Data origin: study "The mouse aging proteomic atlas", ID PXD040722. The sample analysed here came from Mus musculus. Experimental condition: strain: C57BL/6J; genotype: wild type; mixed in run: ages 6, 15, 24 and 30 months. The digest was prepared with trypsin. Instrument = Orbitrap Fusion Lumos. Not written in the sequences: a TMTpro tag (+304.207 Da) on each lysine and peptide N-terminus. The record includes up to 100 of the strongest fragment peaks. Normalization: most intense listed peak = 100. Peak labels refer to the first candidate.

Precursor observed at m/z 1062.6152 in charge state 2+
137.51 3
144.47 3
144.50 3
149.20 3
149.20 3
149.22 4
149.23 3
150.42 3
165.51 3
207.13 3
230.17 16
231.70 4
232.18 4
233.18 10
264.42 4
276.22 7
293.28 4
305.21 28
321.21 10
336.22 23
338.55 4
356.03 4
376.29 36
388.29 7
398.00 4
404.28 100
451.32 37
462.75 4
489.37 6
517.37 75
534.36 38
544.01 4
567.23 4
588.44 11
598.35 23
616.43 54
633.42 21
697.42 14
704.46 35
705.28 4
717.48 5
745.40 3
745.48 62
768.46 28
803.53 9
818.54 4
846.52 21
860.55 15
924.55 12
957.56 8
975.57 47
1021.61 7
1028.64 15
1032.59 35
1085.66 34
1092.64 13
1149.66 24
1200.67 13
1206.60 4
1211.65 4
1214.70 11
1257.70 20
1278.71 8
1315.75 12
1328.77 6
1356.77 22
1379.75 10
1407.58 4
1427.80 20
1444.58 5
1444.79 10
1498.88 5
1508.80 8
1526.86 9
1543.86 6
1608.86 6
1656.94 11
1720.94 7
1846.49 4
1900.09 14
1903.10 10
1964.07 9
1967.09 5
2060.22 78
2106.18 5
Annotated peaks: 451.32 -> y1 +K, 598.35 -> y2 +M(ox), 697.42 -> y3 +V, 768.46 -> y4 +A, 924.55 -> y6 +GV, 1092.64 -> y8 +PA, 1149.66 -> y9 +G, 1379.75 -> y11 +TE, 1508.80 -> y12 +E, 1720.94 -> y14 +LV, 404.28 -> b1 +V, 517.37 -> b2 +L, 616.43 -> b3 +V, 745.48 -> b4 +E, 846.52 -> b5 +T, 975.57 -> b6 +E, 1032.59 -> b7 +G, 1200.67 -> b9 +PA, 1257.70 -> b10 +G, 1356.77 -> b11 +V, 1427.80 -> b12 +A, 1526.86 -> b13 +V, 534.36 -> y2-CH4SO, 633.42 -> y3-CH4SO, 704.46 -> y4-CH4SO, 803.53 -> y5-CH4SO, 860.55 -> y6-CH4SO, 1028.64 -> y8-CH4SO, 1085.66 -> y9-CH4SO, 1214.70 -> y10-CH4SO, 1315.75 -> y11-CH4SO, 1444.79 -> y12-CH4SO, 1543.86 -> y13-CH4SO, 1656.94 -> y14-CH4SO, 957.56 -> b6-H2O, 376.29 -> a1, 489.37 -> a2, 588.44 -> a3, 717.48 -> a4, 1328.77 -> a11, 1498.88 -> a13, 305.21 -> intact tag
Candidate sequences:
* VLVETEGPAGVAVM(ox)K - secure, 99%
Mods: oxidation on M14; Formula: C82[13C]14H164N18[15N]4O28S; Calculated mass: 2123.2157 Da; Precursor error: +0.1 ppm; Explained intensity: 75%; Bonds covered: 13 of 14; Observed mass: 2123.216 Da; Order not fixed by the main ion series: P8-A9